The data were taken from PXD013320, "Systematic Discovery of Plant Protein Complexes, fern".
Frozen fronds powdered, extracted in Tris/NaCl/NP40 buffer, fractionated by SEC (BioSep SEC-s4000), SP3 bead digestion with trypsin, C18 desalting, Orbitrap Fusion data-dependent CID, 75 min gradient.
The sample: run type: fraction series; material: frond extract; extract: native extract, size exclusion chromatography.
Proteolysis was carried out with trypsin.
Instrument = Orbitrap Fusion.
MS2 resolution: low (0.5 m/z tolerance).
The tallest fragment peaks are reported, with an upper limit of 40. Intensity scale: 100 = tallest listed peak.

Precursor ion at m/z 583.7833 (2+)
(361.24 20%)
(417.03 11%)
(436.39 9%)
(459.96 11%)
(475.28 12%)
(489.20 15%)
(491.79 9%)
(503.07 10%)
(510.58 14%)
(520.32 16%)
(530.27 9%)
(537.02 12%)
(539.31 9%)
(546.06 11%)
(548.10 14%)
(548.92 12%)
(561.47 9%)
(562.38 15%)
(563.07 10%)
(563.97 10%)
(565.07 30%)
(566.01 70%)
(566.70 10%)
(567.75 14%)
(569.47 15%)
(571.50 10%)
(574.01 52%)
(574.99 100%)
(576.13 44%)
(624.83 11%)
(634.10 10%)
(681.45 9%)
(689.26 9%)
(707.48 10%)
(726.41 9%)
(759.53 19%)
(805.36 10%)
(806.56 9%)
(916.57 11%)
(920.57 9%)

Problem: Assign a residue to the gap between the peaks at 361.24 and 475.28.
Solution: Taking the difference yields 114.04, in agreement with asparagine (N), residue mass 114.04.

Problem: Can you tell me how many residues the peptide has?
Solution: Residue count: 9.

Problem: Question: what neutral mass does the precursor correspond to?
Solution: 1165.552 Da, where the mass equals 2 times (m/z − 1.00728).

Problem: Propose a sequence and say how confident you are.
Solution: SFENLTNWR, probability 0.90

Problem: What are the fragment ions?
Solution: 574.99 (prec-H2O++), 361.24 (y2), 475.28 (y3), 689.26 (y5)

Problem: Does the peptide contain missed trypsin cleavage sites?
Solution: No, none.

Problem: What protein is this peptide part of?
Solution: Uncharacterized protein (KP509_20G031900, A0A8T2SI32), residues 95 to 103.

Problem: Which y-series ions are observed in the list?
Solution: y2, y3 and y5.